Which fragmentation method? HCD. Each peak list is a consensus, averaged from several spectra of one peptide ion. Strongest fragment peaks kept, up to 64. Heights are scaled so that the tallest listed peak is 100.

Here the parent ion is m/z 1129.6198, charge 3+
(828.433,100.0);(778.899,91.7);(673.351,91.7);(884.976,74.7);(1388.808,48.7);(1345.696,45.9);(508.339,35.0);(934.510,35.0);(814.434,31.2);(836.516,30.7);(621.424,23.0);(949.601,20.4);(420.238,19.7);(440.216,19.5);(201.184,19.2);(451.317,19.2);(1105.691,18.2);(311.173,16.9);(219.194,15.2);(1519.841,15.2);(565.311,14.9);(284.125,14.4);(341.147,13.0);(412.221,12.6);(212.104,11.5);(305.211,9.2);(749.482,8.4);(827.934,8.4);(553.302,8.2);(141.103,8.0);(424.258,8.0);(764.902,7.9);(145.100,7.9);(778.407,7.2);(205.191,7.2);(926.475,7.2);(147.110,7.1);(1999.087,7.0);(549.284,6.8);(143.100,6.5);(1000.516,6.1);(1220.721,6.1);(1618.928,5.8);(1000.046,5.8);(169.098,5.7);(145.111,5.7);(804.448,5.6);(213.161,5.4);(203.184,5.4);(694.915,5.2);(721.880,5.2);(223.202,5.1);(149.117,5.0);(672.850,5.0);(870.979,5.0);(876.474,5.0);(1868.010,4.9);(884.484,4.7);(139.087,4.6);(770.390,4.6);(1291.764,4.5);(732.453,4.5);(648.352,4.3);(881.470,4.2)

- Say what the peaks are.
  141.103 = int PA-CO, 169.098 = int PA, 212.104 = int PN, 213.161 = int VL, 284.125 = int PAD, 305.211 = tag ion, 311.173 = int PNV, 341.147 = int PADG, 420.238 = b(1), 424.258 = int PNVL, 440.216 = int PADGV, 451.317 = y(1), 508.339 = y(2), 549.284 = b(2), 553.302 = int PADGVI, 565.311 = b(7)^2+, 621.424 = y(3), 648.352 = b(3), 673.351 = b(9)^2+, 694.915 = y(11)^2+, 721.880 = b(10)^2+, 732.453 = y(4)-NH3, 749.482 = y(4), 770.390 = b(11)-NH3^2+, 778.899 = b(11)^2+, 804.448 = b(4), 828.433 = b(12)^2+, 836.516 = y(5), 876.474 = b(13)-NH3^2+, 884.484 = b(5)-NH3, 884.976 = b(13)^2+, 934.510 = b(14)^2+, 949.601 = y(6), 1105.691 = y(8), 1220.721 = y(9), 1291.764 = y(10), 1345.696 = b(9), 1388.808 = y(11), 1519.841 = y(12), 1618.928 = y(13), 1868.010 = b(14)

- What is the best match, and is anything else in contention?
  [iTRAQ8plex]-DEVRPIDTDPNVLVMPADGVISQLGK[iTRAQ8plex]
Probability correct: 99%